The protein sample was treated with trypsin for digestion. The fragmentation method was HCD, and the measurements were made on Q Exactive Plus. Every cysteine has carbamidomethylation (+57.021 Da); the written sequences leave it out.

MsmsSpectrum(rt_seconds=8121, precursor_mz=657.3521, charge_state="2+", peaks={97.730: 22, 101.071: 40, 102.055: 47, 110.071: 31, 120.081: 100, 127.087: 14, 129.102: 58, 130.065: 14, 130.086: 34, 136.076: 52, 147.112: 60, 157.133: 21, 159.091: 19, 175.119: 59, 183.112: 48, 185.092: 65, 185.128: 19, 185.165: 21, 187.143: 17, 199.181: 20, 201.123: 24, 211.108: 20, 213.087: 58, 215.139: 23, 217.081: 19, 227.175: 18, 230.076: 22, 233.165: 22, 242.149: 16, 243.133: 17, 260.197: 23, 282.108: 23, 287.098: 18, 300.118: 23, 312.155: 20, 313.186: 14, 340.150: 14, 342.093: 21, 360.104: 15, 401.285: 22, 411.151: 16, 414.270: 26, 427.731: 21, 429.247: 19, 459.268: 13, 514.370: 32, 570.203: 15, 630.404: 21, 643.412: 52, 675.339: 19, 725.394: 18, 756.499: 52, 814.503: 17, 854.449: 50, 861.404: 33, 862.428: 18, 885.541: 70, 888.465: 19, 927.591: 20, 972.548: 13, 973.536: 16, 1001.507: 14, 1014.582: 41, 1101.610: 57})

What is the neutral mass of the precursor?
It is 1312.690 Da, since (m/z − 1.00728) × 2 gives that value.

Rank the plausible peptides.
DPSEEIEILLR (99%)

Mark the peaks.
175.119  y1
401.285  y3
514.370  y4
643.412  y5
756.499  y6
885.541  y7
1014.582  y8
1101.610  y9
213.087  b2
300.118  b3
282.108  b3-H2O
411.151  b4-H2O
185.092  a2
102.055  Imm-E

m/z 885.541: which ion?
The ion at m/z 885.541 is y7, corresponding to the last 7 residues (EIEILLR), charge 1+.

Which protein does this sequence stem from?
Ribosomal protein S6 kinase alpha-1 (Rps6ka1, P18653), residues 444 to 454; it is shared, with other genes numbering 3.